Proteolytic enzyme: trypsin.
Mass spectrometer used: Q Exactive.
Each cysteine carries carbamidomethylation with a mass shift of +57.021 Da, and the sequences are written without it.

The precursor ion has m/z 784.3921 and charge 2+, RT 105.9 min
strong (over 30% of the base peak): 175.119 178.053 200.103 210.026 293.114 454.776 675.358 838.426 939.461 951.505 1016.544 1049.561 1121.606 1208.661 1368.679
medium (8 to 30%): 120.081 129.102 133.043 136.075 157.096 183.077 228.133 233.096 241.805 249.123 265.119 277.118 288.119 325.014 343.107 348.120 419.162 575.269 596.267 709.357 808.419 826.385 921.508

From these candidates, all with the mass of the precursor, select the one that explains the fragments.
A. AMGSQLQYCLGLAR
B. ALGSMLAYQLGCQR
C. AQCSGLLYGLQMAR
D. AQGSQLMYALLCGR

(C)
The number of matched b and y ions is 1 for A, 1 for B, 8 for C and 3 for D.

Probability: 0.99
Assigned peaks:
175.119	y1
675.358	y6
838.426	y7
951.505	y8
1121.606	y10
1208.661	y11
1368.679	y12
200.103	b2
183.077	b2-NH3
343.107	b3-NH3
133.043	C(cam) immonium
136.075	Y immonium